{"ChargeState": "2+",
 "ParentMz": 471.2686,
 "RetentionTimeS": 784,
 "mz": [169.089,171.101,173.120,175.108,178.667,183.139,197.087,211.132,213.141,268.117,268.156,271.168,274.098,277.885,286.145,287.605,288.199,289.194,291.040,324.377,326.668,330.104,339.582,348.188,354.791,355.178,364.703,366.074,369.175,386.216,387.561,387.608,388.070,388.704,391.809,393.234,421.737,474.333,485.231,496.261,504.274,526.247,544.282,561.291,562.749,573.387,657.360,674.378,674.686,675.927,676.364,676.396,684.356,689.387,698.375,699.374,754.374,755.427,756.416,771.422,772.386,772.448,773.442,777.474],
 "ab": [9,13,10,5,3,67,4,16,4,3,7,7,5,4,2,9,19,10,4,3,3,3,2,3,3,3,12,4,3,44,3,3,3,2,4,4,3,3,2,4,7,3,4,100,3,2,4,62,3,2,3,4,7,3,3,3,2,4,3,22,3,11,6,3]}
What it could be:
* VAPLGSELR - very high, 99%
Formula: C41H72N12O13 | Calculated mass: 940.5342 Da | Mass error: -12.2 ppm | Backbone bonds with an ion: 6 of 8 | Measured neutral mass: 940.523 Da | Order not fixed by the main ion series: S6-E7, L8-R9
Marked peaks:
561.291,y5
674.378,y6
386.216,y7^2
771.422,y7
288.199,y2
271.168,y2-NH3
504.274,y4
274.098,int. GSE
657.360,y6-NH3
421.737,y8^2

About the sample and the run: Protease: trypsin.